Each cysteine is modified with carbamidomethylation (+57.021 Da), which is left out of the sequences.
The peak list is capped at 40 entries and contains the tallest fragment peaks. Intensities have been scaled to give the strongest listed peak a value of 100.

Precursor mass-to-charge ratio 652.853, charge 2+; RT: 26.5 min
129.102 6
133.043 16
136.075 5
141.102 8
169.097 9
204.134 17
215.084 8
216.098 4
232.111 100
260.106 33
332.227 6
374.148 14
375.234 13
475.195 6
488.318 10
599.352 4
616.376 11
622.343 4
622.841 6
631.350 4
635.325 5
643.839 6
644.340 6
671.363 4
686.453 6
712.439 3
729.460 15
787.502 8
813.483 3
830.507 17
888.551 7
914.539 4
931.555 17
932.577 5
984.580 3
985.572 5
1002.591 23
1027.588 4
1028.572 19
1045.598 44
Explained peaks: 204.134 -> y2+, 375.234 -> y3+, 488.318 -> y4+, 616.376 -> y5+, 729.460 -> y6+, 830.507 -> y7+, 931.555 -> y8+, 1045.598 -> y9+, 260.106 -> b2+, 374.148 -> b3+, 475.195 -> b4+, 129.102 -> y1-H2O+, 599.352 -> y5-NH3+, 712.439 -> y6-NH3+, 813.483 -> y7-NH3+, 1027.588 -> y9-H2O+, 1028.572 -> y9-NH3+, 133.043 -> a1+, 232.111 -> a2+, 644.340 -> precursor-NH3++, 216.098 -> NT internal
Ranking:
* CVNTTLQIK[Carbamyl]GK (strong)
Calculated monoisotopic mass: 1303.6918 Da
Matched intensity: 74%
Source protein: Adenylyl cyclase-associated protein 1 (CAP1, Q01518)
Taxon: Homo sapiens
Precursor neutral mass: 1303.691 Da
Order not fixed by the main ion series: C1-V2, G10-K11

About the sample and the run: Sample species: Homo sapiens. Proteomic analysis of colon biopsy tissue from ulcerative colitis patients, comparing responders and non-responders to infliximab, and severe versus mild disease without infliximab history. The aim is to identify candidate drug targets and predictors of non-response to infliximab. Conditions of this sample: material: colon biopsy tissue; clinical group: severe ulcerative colitis; treatment: none (no infliximab history). For digestion, trypsin was used. Precursors were fragmented using HCD; instrument: Orbitrap Exploris 480.